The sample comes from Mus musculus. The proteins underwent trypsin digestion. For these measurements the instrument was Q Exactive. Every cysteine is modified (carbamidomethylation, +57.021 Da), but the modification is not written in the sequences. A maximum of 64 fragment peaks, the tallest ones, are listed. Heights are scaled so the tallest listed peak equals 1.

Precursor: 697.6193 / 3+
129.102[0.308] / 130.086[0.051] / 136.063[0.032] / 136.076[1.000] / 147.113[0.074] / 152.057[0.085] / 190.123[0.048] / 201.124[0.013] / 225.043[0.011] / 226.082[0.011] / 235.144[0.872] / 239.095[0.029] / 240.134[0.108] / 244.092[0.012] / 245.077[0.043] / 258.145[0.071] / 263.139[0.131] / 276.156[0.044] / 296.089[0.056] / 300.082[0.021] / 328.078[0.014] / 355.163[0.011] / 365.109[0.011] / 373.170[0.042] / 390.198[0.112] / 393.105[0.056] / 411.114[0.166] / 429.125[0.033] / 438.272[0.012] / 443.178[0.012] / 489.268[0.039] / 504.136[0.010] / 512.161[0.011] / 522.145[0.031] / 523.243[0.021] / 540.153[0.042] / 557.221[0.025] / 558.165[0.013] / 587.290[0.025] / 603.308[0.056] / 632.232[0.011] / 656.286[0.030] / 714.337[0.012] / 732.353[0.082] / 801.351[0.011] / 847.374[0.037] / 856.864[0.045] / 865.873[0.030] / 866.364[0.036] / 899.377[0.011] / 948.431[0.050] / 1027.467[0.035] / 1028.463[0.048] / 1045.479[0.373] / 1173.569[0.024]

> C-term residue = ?
Lysine, symbol K.

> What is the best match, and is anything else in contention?
YVES[Phospho]DDEKPTDENVNEK
Probability: 0.99
Runners-up: none in contention

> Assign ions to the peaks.
147.113  y1
276.156  y2
390.198  y3
489.268  y4
603.308  y5
732.353  y6
847.374  y7
948.431  y8
1045.479  y9
523.243  y9++
1173.569  y10
587.290  y10++
263.139  b2
129.102  y1-H2O
130.086  y1-NH3
258.145  y2-H2O
373.170  y3-NH3
714.337  y6-H2O
1027.467  y9-H2O
801.351  y14-H3PO4++
865.873  y15-H3PO4++
235.144  a2
226.082  internal EN-H2O
244.092  internal EN
245.077  internal DE
443.178  internal PTDE
557.221  internal PTDEN
656.286  internal PTDENV
136.076  immonium Y

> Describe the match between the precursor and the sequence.
Taking 697.6194 as the calculated m/z, the error equals -0.2 ppm.

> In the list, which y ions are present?
y1, y2, y3, y4, y5, y6, y7, y8, y9 and y10.

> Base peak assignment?
m/z 136.076 represents immonium Y, namely the immonium ion of tyrosine.